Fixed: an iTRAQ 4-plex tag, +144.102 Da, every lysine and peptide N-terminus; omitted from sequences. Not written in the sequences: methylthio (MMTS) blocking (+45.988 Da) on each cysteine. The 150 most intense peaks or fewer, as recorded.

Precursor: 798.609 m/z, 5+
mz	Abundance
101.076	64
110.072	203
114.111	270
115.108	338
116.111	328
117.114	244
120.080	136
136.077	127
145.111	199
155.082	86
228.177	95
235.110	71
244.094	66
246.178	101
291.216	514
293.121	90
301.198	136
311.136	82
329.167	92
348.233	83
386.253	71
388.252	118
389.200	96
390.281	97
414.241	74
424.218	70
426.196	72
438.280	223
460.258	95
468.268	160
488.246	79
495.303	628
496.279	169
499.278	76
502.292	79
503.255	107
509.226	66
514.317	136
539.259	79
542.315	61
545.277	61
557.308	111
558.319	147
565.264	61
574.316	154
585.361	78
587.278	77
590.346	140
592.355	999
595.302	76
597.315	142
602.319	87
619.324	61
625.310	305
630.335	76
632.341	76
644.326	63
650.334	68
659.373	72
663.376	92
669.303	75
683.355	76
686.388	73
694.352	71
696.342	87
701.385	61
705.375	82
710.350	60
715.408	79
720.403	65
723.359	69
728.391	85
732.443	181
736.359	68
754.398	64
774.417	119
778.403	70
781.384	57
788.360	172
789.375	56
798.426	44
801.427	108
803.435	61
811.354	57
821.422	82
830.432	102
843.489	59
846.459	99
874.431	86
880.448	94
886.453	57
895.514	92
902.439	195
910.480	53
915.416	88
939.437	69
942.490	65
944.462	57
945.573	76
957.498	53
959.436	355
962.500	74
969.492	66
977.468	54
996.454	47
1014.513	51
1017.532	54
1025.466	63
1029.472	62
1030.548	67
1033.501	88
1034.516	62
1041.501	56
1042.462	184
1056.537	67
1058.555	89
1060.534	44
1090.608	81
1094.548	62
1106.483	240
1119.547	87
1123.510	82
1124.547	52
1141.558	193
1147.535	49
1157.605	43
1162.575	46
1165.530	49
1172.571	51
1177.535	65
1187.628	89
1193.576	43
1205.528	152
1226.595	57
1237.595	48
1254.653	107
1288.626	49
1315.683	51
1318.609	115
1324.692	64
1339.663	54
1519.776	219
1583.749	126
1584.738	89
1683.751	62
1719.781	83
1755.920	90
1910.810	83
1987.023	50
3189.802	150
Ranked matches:
1. FGFEYNGM[+15.9949]VLHEYYFAQLKPGSSIDQAPGFK (confidence 0.90)
Intensity explained: 37%
Assigned peaks: 291.216 is y1; 438.280 is y2; 495.303 is y3; 592.355 is y4; 597.315 is y10²⁺; 625.310 is b4; 788.360 is b5; 959.436 is b7; 1106.483 is b8; 1205.528 is b9; 1318.609 is b10; 1910.810 is b14; 1029.472 is b15²⁺; 774.417 is y6-NH3; 545.277 is y9-NH3²⁺; 468.268 is a3; 1177.535 is a9; 110.072 is immonium H; 120.080 is immonium F; 136.077 is immonium Y; 114.111 is reporter; 115.108 is reporter; 116.111 is reporter; 117.114 is reporter

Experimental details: Biological source: Acidithiobacillus ferrooxidans ATCC 53993. The study asks how the biomining acidophile Acidithiobacillus ferrooxidans ATCC 53993 copes with high cadmium concentrations. Cells grown without cadmium, cells adapted to 100 mM CdSO4 and cells given a 60 min shock in 75 mM CdSO4 were compared by iTRAQ 4-plex quantitative proteomics. The three labelled samples were pooled into one mix, which was injected three times as technical replicates. Experimental condition: strain: ATCC 53993; material: cells; itraq mix: control (114), adapted to 100 mM CdSO4 (115), 60 min shock in 75 mM CdSO4 (116). Digest: trypsin. Instrument | TripleTOF 5600.